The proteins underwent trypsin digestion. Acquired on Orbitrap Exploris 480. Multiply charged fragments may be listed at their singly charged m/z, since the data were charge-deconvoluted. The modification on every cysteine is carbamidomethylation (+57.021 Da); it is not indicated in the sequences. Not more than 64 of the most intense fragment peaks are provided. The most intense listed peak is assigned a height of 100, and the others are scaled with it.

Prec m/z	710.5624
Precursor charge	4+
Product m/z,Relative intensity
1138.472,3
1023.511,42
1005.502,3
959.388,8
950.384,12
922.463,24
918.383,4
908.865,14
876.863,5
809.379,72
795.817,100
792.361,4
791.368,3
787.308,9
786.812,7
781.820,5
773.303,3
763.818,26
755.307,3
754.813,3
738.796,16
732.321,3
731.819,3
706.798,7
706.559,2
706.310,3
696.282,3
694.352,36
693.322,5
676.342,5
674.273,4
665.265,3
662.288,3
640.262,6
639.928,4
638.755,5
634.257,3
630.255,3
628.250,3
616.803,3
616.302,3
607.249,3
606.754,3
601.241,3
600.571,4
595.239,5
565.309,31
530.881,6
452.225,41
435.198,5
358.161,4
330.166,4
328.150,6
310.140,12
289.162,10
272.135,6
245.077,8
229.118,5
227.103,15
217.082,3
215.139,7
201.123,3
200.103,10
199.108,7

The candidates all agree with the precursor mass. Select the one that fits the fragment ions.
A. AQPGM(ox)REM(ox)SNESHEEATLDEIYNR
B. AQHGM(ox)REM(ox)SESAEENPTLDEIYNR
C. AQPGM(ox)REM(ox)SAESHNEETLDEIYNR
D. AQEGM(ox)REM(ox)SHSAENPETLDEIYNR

The peptide is AQEGM(ox)REM(ox)SHSAENPETLDEIYNR (D). b and y ions matched: 11 for A, 15 for B, 11 for C and 17 for D.

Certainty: confident, 98%
What each peak is: y2 at 289.162 | y3 at 452.225 | y4 at 565.309 | y5 at 694.352 | y6 at 809.379 | y7 at 922.463 | y8 at 1023.511 | b2 at 200.103 | b10(2+) at 595.239 | b11(2+) at 638.755 | b12(2+) at 674.273 | b13(2+) at 738.796 | b14(2+) at 795.817 | b14(3+) at 530.881 | b16(2+) at 908.865 | b17(2+) at 959.388 | b17(3+) at 639.928 | y2-17 at 272.135 | y3-17 at 435.198 | y5-18 at 676.342 | y6-18 at 791.368 | y8-18 at 1005.502 | y10-18(2+) at 616.302 | b12-18(2+) at 665.265 | b14-18(2+) at 786.812 | b14-17(2+) at 787.308 | b17-18(2+) at 950.384 | prec-17(4+) at 706.310 | int(PE-28) at 199.108 | int(LD-28) at 201.123 | int(TL) at 215.139 | int(DE-28) at 217.082 | int(PE) at 227.103 | int(LD) at 229.118 | int(DE) at 245.077 | int(PET-18) at 310.140 | int(PET) at 328.150 | int(TLD) at 330.166 | int(LDE) at 358.161 | y10-18(2+)+i at 616.803 | b17(3+)+i at 640.262 | prec-17(4+)+i at 706.559